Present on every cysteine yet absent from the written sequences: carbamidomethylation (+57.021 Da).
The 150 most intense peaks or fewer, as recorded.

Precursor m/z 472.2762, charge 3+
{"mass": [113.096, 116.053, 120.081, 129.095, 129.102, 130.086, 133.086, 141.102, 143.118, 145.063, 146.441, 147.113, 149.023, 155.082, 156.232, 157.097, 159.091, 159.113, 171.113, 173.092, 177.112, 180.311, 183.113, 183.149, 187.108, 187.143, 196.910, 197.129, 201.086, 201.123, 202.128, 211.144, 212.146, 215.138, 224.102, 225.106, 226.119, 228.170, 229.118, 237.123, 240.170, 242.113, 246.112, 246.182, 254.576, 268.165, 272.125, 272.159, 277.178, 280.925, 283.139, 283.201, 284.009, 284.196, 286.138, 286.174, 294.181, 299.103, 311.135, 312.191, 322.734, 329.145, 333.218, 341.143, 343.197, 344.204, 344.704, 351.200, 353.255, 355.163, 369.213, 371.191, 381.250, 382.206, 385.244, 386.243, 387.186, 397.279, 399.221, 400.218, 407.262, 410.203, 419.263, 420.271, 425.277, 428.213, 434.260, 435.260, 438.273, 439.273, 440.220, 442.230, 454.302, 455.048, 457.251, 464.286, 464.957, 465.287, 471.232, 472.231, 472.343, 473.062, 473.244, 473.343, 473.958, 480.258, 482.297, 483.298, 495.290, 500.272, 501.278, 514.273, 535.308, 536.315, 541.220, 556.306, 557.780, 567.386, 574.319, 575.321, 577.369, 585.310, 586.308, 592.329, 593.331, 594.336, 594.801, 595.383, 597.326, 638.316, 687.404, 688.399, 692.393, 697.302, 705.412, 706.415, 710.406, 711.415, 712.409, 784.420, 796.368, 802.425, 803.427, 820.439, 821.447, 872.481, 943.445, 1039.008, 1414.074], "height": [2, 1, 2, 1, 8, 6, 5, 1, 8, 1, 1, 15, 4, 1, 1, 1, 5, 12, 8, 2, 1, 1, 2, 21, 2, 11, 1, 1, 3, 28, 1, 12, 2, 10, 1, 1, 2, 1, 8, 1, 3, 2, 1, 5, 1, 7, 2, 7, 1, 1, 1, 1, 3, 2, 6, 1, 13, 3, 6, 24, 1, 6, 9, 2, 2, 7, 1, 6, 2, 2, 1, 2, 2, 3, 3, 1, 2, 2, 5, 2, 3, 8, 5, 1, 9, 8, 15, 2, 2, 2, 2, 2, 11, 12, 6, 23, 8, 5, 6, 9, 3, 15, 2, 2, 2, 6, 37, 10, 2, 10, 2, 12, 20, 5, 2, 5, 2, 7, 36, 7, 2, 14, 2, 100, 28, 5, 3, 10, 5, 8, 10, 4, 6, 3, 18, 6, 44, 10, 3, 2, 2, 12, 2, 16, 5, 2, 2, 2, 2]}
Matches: {"PITLGIDLGTTSVK": 0.99}
Modifications: none | Molecular formula: C63H111N15O21 | Calculated mass: 1413.8079 Da | Mass error: -0.8 ppm | Explained intensity: 70% | Protein's organism: Homo sapiens | Residues whose order the peaks leave open: P1-I2, T11-S12
Ion assignments: 592.329 = y6, 710.406 = b7, 482.297 = b5, 574.319 = y6-18, 201.123 = int(ID-28), 593.331 = y6 M+1, 312.191 = b3, 464.286 = b5-18, 183.149 = a2, 535.308 = y5, 705.412 = y7, 820.439 = y8, 147.113 = y1, 434.260 = y4, 294.181 = b3-18, 159.113 = int(SV-28), 802.425 = y8-18, 211.144 = b2, 454.302 = a5, 187.143 = int(IT-28), 711.415 = b7 M+1, 687.404 = y7-18, 595.383 = b6, 215.138 = int(IT), 483.298 = b5 M+1, 425.277 = b4, 129.102 = y1-18, 229.118 = int(ID), 171.113 = int(LG), 143.118 = int(LG-28), 344.204 = y7-18^2, 575.321 = y6-18 M+1, 567.386 = a6, 272.159 = int(TLG), 130.086 = y1-17, 692.393 = b7-18, 706.415 = y7 M+1, 286.138 = int(GID), 536.315 = y5 M+1, 399.221 = int(LGID), 594.336 = y6 M+2, 246.182 = y2, 465.287 = b5-18 M+1, 821.447 = y8 M+1, 407.262 = b4-18, 385.244 = int(ITLG), 577.369 = b6-18, 187.108 = int(SV), 803.427 = y8-18 M+1, 284.196 = a3, 387.186 = int(DLGT), 435.260 = y4 M+1, 397.279 = a4, 212.146 = b2 M+1, 228.170 = y2-18, 202.128 = int(ID-28) M+1, 197.129 = int(IT-18), 344.704 = y7-18^2 M+1

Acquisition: The sample is from Homo sapiens. The enzyme used for digestion was trypsin. Precursor fragmentation: HCD.